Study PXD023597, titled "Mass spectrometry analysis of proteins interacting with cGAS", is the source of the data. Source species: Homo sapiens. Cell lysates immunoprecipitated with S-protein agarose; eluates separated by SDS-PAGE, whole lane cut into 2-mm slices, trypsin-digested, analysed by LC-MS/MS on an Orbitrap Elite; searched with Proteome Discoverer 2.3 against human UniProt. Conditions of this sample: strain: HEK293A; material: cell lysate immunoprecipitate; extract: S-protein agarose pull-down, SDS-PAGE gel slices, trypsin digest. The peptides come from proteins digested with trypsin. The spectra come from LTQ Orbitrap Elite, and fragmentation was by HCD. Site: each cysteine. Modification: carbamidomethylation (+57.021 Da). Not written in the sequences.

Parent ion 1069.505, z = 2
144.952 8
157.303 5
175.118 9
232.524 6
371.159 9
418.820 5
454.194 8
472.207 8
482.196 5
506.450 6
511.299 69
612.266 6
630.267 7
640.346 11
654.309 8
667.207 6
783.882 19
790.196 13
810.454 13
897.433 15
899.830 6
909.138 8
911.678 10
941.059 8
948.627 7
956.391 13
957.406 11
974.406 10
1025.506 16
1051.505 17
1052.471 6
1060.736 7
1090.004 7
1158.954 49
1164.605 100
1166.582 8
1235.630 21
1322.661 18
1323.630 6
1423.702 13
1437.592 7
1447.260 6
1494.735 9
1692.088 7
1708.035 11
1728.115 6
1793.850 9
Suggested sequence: DTQPSDATSAPGAEGLEPPAAR
Est. probability: 0.90
Mods: none
Matched intensity: 49%
Species: Homo sapiens
Termini: one end was not made by the enzyme
Fragment assignments:
* 1164.61 = y12
* 511.30 = y5
* 1235.63 = y13
* 1322.66 = y14
* 897.43 = y19(2+)
* 810.45 = y8
* 956.39 = b10-H2O
* 1423.70 = y15
* 640.35 = y6
* 974.41 = b10
* 1793.85 = y19
* 1494.74 = y16
* 175.12 = y1